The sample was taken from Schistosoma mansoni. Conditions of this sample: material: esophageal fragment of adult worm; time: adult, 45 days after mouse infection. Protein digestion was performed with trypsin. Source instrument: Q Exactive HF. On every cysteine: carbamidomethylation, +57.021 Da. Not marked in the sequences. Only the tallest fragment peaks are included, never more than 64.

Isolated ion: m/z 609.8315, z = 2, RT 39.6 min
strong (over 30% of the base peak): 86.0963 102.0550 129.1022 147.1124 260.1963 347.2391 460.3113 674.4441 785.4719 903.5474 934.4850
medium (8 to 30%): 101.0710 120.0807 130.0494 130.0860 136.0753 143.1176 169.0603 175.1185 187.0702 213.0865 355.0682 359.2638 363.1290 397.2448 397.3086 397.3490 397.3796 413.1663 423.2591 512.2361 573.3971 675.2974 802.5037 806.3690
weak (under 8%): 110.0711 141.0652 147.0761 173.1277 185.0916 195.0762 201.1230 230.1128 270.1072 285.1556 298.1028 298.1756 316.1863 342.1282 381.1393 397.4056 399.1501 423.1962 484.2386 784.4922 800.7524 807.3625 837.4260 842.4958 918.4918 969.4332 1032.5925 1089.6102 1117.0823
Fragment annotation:
147.1124,y1+ +K
260.1963,y2+ +L
359.2638,y3+ +V
460.3113,y4+ +T
573.3971,y5+ +I
674.4441,y6+ +T
802.5037,y7+ +Q
903.5474,y8+ +T
1032.5925,y9+ +E
1089.6102,y10+ +G
187.0702,b2+ +EG
129.1022,y1-H2O+
130.0860,y1-NH3+
784.4922,y7-H2O+
785.4719,y7-NH3+
169.0603,b2-H2O+
298.1028,b3-H2O+
399.1501,b4-H2O+
102.0550,a1+
173.1277,int(TV-CO)
201.1230,int(TV)
230.1128,int(TQ)
298.1756,int(TIT-H2O)
316.1863,int(TIT)
86.0963,immonium L/I
101.0710,immonium Q
Sequence: EGETQTITVLK
Assignment confidence: 99%
Chemical formula: C52H91N13O20
Calculated monoisotopic mass: 1217.6503 Da
Intensity explained: 58%
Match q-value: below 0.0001